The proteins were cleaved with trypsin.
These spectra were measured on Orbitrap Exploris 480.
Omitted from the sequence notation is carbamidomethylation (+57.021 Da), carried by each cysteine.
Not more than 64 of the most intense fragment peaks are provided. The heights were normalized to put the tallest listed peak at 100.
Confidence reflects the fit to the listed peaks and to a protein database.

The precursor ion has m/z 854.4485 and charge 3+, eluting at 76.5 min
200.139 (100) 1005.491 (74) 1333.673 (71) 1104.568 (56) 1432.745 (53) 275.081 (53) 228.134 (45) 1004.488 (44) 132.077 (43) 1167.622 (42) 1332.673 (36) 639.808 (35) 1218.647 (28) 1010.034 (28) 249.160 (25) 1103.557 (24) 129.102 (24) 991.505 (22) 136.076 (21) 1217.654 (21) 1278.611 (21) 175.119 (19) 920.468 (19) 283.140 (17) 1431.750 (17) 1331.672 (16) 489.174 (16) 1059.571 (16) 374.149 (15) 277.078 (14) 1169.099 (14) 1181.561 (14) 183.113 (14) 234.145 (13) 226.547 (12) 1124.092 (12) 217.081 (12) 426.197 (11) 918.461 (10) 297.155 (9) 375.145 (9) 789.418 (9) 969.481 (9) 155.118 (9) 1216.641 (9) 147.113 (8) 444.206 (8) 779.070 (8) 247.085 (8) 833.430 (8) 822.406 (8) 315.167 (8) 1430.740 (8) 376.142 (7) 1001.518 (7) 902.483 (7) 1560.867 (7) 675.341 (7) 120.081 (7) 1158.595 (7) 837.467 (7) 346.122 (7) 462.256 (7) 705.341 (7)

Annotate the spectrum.
147.113 [y1] | 234.145 [y2] | 462.256 [y4] | 705.341 [y6] | 833.430 [y7] | 920.468 [y8] | 991.505 [y9] | 1217.654 [y11] | 1432.745 [y13] | 1560.867 [y14] | 837.467 [y15^2] | 1010.034 [y18^2] | 1059.571 [y19^2] | 1124.092 [y20^2] | 1167.622 [y21^2] | 228.134 [b2] | 315.167 [b3] | 444.206 [b4] | 129.102 [y1-H2O] | 1001.518 [y18-NH3^2] | 1158.595 [y21-H2O^2] | 297.155 [b3-H2O] | 426.197 [b4-H2O] | 200.139 [a2] | 346.122 [internal SEE]

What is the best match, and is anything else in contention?
#1 NLSEVSEEIKNTLLASKQDEVSK - high